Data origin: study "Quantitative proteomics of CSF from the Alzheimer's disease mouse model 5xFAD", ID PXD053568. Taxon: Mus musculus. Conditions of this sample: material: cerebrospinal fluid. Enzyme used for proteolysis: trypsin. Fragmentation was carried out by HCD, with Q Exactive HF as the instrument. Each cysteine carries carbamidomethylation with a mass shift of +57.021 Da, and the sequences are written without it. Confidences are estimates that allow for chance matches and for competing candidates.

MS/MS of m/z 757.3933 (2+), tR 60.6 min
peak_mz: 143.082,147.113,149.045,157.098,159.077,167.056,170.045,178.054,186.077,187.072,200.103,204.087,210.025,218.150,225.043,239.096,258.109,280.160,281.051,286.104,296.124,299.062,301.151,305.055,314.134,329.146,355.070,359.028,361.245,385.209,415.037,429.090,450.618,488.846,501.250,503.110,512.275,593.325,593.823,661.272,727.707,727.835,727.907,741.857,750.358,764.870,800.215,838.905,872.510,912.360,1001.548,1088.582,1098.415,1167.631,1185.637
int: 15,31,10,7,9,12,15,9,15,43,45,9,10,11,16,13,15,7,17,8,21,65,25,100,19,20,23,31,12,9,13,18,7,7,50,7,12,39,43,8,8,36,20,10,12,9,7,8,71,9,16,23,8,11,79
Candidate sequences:
1) AAGEPSEPSDIVTIK, 99%
PTMs: none; Theoretical neutral mass: 1512.7672 Da; Explained intensity: 42%; Bonds covered: 8 of 14; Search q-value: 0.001; Protein match: Alpha-1B-glycoprotein (A1bg, Q19LI2); Protein's organism: Mus musculus; Cleavage: one end was not made by the enzyme
Explained peaks: 1185.637 y11, 872.510 y8, 200.103 b3, 593.823 y11²⁺ M+1, 593.325 y11²⁺, 147.113 y1, 301.151 a4, 1088.582 y10, 296.124 int(EPS-H2O), 329.146 b4, 314.134 int(EPS), 1001.548 y9, 258.109 int(AGE), 143.082 b2, 361.245 y3, 512.275 int(PSDIV), 1167.631 y11-H2O